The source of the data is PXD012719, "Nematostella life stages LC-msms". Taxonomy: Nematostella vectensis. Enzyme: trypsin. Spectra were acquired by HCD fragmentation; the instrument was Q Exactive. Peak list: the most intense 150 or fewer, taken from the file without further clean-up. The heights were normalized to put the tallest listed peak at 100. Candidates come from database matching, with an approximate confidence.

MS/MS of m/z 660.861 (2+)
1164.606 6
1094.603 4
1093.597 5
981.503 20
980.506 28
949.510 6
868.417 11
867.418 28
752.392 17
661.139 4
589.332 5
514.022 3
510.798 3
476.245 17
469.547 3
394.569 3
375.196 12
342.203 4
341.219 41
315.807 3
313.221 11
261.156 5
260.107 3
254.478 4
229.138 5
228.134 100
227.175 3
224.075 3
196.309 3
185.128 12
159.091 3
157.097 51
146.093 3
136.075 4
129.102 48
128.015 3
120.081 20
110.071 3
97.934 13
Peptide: (carb)-LALDLEIATYR
Conf.: speculative, 25%
Next best: (carb)-LALLDEIATYR (speculative, 10%); anything else (fair, 65%)
These differ by one swap of neighbours.
Peak annotations, assuming the first:
752.392 → y6
980.506 → y8
1093.597 → y9
157.097 → b1
228.134 → b2
341.219 → b3
129.102 → a1
313.221 → a3
185.128 → internal AL
342.203 → internal LDL
136.075 → imm Y
229.138 → b2 M+1
981.503 → y8 M+1
1094.603 → y9 M+1